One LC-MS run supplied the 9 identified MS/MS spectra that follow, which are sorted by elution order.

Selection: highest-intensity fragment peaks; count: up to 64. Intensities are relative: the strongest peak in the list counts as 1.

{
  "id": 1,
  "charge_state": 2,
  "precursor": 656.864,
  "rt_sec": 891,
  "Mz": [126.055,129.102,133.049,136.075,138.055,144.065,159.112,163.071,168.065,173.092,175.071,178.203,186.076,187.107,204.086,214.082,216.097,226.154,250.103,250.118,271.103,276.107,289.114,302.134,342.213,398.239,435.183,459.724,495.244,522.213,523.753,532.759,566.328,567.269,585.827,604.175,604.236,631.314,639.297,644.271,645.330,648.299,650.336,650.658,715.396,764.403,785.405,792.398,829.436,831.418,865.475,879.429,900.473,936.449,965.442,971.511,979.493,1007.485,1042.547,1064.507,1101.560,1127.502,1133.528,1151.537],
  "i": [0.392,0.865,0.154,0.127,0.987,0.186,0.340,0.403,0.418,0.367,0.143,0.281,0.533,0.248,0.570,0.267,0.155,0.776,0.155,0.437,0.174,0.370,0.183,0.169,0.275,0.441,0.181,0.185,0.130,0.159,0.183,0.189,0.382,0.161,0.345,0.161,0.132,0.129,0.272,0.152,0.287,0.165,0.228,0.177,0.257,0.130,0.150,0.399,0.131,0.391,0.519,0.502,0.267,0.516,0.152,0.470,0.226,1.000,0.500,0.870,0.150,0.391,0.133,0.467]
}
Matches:
#1 AAKAAANPIASAEK, strong
Protein: Uncharacterized protein (LOC112296072, A9RP59)
Location: 121-134
Observed mass: 1311.713 Da
Order not shown by the fragments: P8-K14
Peak labels:
- y1-H2O, 129.102
- b4, 342.213
- y12++, 585.827
- y7, 715.396
- y8, 829.436
- y9, 900.473
- y10, 971.511
- y11, 1042.547

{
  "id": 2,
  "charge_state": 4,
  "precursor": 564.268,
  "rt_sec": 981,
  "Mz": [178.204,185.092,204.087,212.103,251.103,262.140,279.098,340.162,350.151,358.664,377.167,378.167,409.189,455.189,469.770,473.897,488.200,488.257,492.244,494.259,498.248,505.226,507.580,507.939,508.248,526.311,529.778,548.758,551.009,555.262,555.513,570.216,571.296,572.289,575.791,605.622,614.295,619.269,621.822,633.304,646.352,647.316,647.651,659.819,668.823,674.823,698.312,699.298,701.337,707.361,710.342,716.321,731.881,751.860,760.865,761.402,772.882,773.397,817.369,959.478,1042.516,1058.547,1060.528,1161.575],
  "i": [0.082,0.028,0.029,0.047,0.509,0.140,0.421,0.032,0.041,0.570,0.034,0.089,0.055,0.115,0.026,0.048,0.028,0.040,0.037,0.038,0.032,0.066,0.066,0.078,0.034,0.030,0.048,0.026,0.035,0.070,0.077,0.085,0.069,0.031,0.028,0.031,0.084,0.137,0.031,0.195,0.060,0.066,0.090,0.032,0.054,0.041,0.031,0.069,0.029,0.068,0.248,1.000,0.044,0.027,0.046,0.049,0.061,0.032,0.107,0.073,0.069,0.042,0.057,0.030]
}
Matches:
#1 DYVGKAKDTTADATTPNQDDK, very strong
Protein: Uncharacterized protein (LOC112275912, A0A2K1IJ93)
Location: 416-436
Observed mass: 2253.043 Da
Order not shown by the fragments: D1-Y2, G4-A11, D20-K21
Peak labels:
- internal PN, 212.103
- a2, 251.103
- y2, 262.140
- b2, 279.098
- internal PNQ, 340.162
- y6-NH3++, 350.151
- y6++, 358.664
- y3, 377.167
- b3, 378.167
- y7++, 409.189
- internal PNQD, 455.189
- y4-NH3, 488.200
- y4, 505.226
- internal PNQDD, 570.216
- b11++, 575.791
- y5, 619.269
- b12++, 633.304
- b13-H2O++, 659.819
- b13++, 668.823
- y6-H2O, 698.312
- y6-NH3, 699.298
- b14-H2O++, 710.342
- y6, 716.321
- b15-H2O++, 760.865
- y7, 817.369

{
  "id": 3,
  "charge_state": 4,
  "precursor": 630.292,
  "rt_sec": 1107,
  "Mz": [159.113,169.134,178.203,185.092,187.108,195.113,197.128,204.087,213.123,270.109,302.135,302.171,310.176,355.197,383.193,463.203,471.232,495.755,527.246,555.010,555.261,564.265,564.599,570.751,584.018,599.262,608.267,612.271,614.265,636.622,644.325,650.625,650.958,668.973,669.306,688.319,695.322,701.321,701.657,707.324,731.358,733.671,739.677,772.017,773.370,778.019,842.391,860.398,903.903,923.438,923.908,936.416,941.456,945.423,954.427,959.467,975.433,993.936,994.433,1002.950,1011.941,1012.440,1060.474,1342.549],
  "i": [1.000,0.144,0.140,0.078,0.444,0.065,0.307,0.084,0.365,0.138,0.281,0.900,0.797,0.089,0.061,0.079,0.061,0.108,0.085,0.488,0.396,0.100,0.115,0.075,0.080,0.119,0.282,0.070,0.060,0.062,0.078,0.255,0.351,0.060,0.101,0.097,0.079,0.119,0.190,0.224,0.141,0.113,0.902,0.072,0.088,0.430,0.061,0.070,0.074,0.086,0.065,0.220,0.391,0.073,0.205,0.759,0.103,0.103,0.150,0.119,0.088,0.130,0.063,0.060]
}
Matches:
#1 SVDPGLGSDERDQGDDHAQKTPPP, strong
Protein: Cystinosin homolog (LOC112282914, A9SC44)
Location: 268-291
Observed mass: 2517.139 Da
Order not shown by the fragments: S1-V2, P4-G5, G7-D9, E10-D15, D16-T21
Peak labels:
- a2, 159.113
- b2, 187.108
- y2-H2O, 195.113
- y2, 213.123
- internal DPG, 270.109
- b3, 302.135
- y3, 310.176
- internal DPGL, 383.193
- y9++, 495.755
- internal PGLGSD, 527.246
- y21++++, 555.010
- y21++++ iso1, 555.261
- y15+++, 564.265
- y15+++ iso1, 564.599
- y18+++, 650.625
- y18+++ iso1, 650.958
- y19+++, 688.319
- y21+++, 739.677
- y22+++, 778.019
- y18++, 975.433

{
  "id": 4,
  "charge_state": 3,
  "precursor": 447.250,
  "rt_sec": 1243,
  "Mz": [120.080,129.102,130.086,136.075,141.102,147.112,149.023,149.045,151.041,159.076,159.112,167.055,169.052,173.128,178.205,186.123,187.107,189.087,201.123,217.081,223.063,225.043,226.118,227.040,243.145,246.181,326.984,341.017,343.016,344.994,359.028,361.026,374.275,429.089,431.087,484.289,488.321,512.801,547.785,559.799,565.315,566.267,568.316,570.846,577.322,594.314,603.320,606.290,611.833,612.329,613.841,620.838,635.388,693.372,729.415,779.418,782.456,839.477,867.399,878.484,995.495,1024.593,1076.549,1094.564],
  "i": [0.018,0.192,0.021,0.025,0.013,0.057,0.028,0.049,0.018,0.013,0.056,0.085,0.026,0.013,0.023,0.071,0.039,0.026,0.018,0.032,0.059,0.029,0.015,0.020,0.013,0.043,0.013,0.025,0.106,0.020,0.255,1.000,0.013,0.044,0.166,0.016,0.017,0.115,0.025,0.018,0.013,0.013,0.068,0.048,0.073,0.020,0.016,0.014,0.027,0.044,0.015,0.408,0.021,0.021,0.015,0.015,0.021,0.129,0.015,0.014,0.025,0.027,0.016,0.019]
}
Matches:
#1 VSEGKGFFNKVK, very strong
Protein: Uncharacterized protein (LOC112275815, A9SVQ5)
Location: 202-213
Observed mass: 1338.728 Da
Order not shown by the fragments: none
Peak labels:
- F immonium, 120.080
- y1-H2O, 129.102
- y1-NH3, 130.086
- y1, 147.112
- a2, 159.112
- b2, 187.107
- internal GKG, 243.145
- y2, 246.181
- y3, 374.275
- y8++, 484.289
- y4, 488.321
- y9++, 512.801
- b10++, 547.785
- y10-H2O++, 568.316
- y10++, 577.322
- y11-H2O++, 611.833
- y11-NH3++, 612.329
- y11++, 620.838
- y5, 635.388
- y6, 782.456
- y7, 839.477
- y9, 1024.593
- b10-H2O, 1076.549
- b10, 1094.564

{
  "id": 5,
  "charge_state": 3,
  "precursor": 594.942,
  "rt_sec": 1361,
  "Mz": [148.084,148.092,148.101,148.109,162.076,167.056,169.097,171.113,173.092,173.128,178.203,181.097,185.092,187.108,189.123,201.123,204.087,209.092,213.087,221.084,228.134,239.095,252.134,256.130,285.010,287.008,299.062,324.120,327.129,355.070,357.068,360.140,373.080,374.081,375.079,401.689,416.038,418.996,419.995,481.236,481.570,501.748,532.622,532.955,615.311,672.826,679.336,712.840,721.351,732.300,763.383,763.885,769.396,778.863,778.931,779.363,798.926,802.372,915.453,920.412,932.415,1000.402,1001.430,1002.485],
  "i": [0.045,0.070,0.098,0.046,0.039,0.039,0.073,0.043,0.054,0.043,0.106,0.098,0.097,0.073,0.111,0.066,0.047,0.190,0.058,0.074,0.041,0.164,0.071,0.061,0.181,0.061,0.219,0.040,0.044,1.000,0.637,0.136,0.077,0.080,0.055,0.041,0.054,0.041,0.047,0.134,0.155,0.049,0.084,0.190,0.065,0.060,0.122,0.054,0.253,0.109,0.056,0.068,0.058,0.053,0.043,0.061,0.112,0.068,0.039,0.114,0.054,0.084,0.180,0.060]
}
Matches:
#1 EPDPDNLSIDQKHTSS, strong
Protein: WLM domain-containing protein (LOC112273378, A0A2K1IUK0)
Location: 448-463
Observed mass: 1781.804 Da
Order not shown by the fragments: E1-P2, N6-L7, D10-S16
Peak labels:
- b2-H2O, 209.092
- b3-H2O, 324.120
- y7++, 401.689
- y13+++, 481.236
- y13+++ iso1, 481.570
- y9++, 501.748
- y11++, 615.311
- y12++, 672.826
- y13-NH3++, 712.840
- y13++, 721.351
- y14++, 778.863
- y14++ iso1, 779.363
- y7, 802.372
- y8, 915.453
- y9, 1002.485

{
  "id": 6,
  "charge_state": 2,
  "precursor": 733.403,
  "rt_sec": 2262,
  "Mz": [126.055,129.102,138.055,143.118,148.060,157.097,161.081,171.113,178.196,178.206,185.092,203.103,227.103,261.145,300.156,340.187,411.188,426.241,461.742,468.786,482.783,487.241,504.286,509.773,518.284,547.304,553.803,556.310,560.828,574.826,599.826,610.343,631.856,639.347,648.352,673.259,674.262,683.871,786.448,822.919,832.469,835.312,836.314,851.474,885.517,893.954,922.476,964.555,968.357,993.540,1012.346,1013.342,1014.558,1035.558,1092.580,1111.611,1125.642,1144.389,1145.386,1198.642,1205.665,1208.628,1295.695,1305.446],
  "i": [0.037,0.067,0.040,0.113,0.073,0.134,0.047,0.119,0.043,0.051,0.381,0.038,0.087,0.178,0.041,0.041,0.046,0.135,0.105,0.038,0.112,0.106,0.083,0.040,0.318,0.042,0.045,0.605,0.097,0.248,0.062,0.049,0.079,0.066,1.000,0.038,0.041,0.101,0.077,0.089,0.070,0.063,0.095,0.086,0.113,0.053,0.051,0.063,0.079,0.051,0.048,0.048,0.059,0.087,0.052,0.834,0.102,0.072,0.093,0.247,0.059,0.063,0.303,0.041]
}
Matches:
#1 VAPSPEVRQQLLE, very strong
Protein: Peptidase M6-like domain-containing protein (LOC112292752, A9TDY7)
Location: 16-28
Observed mass: 1464.791 Da
Order not shown by the fragments: R8-Q10
Peak labels:
- a2, 143.118
- y1, 148.060
- internal PS-CO, 157.097
- b2, 171.113
- internal PS, 185.092
- internal PE, 227.103
- y2, 261.145
- internal PSPE, 411.188
- y9-H2O++, 547.304
- y9++, 556.310
- y10++, 599.826
- y11-H2O++, 639.347
- y11++, 648.352
- y12++, 683.871
- y6, 786.448
- y7, 885.517
- y8, 1014.558
- b10, 1092.580
- y9, 1111.611
- y10, 1198.642
- b11, 1205.665
- y11, 1295.695

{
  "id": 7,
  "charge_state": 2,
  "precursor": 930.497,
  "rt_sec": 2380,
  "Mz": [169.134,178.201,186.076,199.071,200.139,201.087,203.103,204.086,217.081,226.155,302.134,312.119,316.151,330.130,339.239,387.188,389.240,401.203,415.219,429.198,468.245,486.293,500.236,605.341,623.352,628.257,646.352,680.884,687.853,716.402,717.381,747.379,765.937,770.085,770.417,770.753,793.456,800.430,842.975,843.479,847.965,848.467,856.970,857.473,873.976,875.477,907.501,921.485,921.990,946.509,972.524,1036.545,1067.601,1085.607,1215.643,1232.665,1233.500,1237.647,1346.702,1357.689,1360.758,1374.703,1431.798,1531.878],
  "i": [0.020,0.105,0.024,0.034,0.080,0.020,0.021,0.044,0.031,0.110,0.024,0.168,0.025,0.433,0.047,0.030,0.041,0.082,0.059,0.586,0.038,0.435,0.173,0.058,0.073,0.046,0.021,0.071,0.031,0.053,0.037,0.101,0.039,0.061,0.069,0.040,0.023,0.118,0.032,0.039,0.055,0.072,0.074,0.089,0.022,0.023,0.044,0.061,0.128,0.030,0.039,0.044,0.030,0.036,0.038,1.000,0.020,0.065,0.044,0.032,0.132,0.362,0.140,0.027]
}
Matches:
#1 (+42.01)-ASEVAKPVENGIHPKLE, very strong
Protein: GH3-like protein (GH3-1, Q70ZZ8)
Location: 2-18
Observed mass: 1858.979 Da
Order not shown by the fragments: P7-V8, G11-I12
Peak labels:
- internal SE-H2O, 199.071
- internal AK, 200.139
- b2, 201.087
- internal SE, 217.081
- internal KP, 226.155
- a3, 302.134
- b3-H2O, 312.119
- internal SEV, 316.151
- b3, 330.130
- internal PKL, 339.239
- internal SEVA, 387.188
- y3, 389.240
- a4, 401.203
- b4, 429.198
- b9-H2O++, 468.245
- y4, 486.293
- b5, 500.236
- y5-H2O, 605.341
- y5, 623.352
- y12++, 680.884
- b13++, 687.853
- y13++, 716.402
- y14++, 765.937
- y7, 793.456
- b15++, 800.430
- b16-H2O++, 847.965
- b16-H2O++ iso1, 848.467
- b16++, 856.970
- b16++ iso1, 857.473
- y16++, 873.976
- y8, 907.501
- p-H2O++, 921.485
- p-NH3++, 921.990
- y9, 1036.545
- y11-NH3, 1215.643
- y11, 1232.665
- b12, 1237.647
- a13, 1346.702
- b13-NH3, 1357.689
- y12, 1360.758
- b13, 1374.703
- y13, 1431.798

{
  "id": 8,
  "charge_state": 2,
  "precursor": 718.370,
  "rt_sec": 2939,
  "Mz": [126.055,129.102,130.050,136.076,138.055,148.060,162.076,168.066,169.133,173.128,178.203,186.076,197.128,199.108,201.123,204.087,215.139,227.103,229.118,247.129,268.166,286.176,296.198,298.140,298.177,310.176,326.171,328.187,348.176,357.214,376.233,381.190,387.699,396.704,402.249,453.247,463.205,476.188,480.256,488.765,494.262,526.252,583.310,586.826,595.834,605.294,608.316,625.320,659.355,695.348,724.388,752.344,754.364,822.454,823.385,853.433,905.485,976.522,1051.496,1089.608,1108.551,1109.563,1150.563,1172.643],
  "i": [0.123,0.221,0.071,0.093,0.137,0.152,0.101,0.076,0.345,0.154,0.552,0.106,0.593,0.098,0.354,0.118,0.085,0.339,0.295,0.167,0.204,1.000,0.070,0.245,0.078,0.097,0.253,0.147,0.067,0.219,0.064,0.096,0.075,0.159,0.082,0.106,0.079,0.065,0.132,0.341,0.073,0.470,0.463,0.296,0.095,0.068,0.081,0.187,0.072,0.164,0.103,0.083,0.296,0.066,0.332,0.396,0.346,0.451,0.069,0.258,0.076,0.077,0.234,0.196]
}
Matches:
#1 EVVPEVAEPEAPVA, strong
Observed mass: 1434.725 Da
Order not shown by the fragments: E1-V2, P4-A7, P9-E10, P12-A14
Peak labels:
- a2, 201.123
- b2, 229.118
- y3-H2O, 268.166
- y3, 286.176
- internal VVP, 296.198
- internal AEP, 298.140
- b3-H2O, 310.176
- internal VPE, 326.171
- b3, 328.187
- y4, 357.214
- internal PEAPV, 494.262
- internal PEVAE, 526.252
- y6, 583.310
- b7, 724.388
- b8, 853.433
- y11, 1108.551
- y11 iso1, 1109.563
- b11, 1150.563
Probable second peptide in the scan: GSHVVQSPIAITVE [z=2] - y1 148.060, y2 247.129, y3 348.176, b4 381.190, b5 480.256, b6 608.316, b7 695.348, b9 905.485, b10 976.522, b11 1089.608

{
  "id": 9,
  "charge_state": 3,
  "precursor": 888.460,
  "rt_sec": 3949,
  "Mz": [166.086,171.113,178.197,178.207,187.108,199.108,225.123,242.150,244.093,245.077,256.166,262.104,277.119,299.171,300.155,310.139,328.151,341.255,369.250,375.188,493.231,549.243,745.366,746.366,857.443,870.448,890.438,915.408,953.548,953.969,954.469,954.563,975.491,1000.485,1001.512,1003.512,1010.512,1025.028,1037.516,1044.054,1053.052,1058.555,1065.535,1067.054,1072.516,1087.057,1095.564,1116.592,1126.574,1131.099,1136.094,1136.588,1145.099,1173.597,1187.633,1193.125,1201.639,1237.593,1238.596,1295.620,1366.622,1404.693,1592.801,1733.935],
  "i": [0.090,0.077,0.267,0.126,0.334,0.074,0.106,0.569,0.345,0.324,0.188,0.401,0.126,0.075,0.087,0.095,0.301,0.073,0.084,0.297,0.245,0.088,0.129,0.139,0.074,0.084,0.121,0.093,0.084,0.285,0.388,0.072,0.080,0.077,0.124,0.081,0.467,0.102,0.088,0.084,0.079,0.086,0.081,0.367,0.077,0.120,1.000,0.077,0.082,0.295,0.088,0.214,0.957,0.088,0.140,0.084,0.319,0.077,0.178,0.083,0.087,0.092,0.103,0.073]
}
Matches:
#1 LQGQEGKEFLLYRNDDLLGVLQD, strong
Protein: Protein groES (LOC112290075, A9T2E1)
Location: 84-106
Observed mass: 2662.358 Da
Order not shown by the fragments: L1-Q2, Q4-D16, Q22-D23
Peak labels:
- internal LG, 171.113
- b2-NH3, 225.123
- b2, 242.150
- y2-H2O, 244.093
- y2-NH3, 245.077
- y2, 262.104
- internal EF, 277.119
- b3, 299.171
- y3, 375.188
- internal YRND, 549.243
- b16++, 953.969
- b16++ iso1, 954.469
- b17-H2O++, 1001.512
- b17++, 1010.512
- b18++, 1067.054
- b19-NH3++, 1087.057
- b19++, 1095.564
- b20-H2O++, 1136.094
- b20-NH3++, 1136.588
- b20++, 1145.099
- b21-NH3++, 1193.125
- b21++, 1201.639

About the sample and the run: Organism: Physcomitrium patens. Conditions of this sample: material: gametophore; extract: endogenous peptides. Sample preparation did not include digestion with a protease. For these measurements the instrument was Q Exactive HF and fragmentation was done by HCD.